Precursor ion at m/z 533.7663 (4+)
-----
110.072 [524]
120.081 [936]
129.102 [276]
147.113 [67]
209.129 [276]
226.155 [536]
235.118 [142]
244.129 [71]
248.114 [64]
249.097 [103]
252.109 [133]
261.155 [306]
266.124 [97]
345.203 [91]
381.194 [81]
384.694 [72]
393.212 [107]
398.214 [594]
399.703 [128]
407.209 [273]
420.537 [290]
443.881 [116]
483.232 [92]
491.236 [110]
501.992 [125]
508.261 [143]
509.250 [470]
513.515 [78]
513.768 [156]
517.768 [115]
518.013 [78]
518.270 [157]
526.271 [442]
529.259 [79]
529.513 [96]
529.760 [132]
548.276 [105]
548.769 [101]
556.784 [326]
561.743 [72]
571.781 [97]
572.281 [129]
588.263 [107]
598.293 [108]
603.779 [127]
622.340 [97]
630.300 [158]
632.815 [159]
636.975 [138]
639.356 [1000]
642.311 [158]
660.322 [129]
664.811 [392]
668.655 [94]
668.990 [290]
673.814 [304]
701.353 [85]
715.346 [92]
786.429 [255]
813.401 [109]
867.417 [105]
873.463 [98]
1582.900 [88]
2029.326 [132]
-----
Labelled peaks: 110.072 = imm(H); 120.081 = imm(F); 129.102 = y1-H2O+; 147.113 = y1+; 209.129 = b2-NH3+; 226.155 = b2+; 235.118 = internal PH; 244.129 = y2-NH3+; 252.109 = internal HN; 261.155 = y2+; 266.124 = internal HQ; 345.203 = b3-H2O+; 398.214 = y3+; 407.209 = b7++; 420.537 = b11+++; 508.261 = y4-H2O+; 509.250 = y4-NH3+; 517.768 = precursor-CH4SO++++; 526.271 = y4+; 529.259 = precursor-H2O++++; 529.513 = precursor-NH3++++; 529.760 = precursor-NH3++++ M+1; 556.784 = b10++; 571.781 = y10-CH4SO++; 572.281 = y10-CH4SO++ M+1; 603.779 = y10++; 630.300 = b11++; 639.356 = y5+; 660.322 = y11++; 664.811 = b12-H2O++; 668.655 = y17+++; 673.814 = b12++; 786.429 = y6+; 873.463 = y7+
Proposed sequence: KPHQGQHIGEM(+15.99)SFLQHNK
Confidence: 0.99
Chemical formula: C92H142N30O27S
Calculated mass: 2131.0381 Da
Precursor mass error: -1.0 ppm
Matched intensity: 73%
Backbone bonds with an ion: 12 of 17
From protein: Vascular endothelial growth factor A, long form (VEGFA, P15692)
Precursor neutral mass: 2131.036 Da
Residues the ladder does not order: H3-H7, G9-E10

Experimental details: Species sampled: Homo sapiens. The spectra were recorded with HCD fragmentation.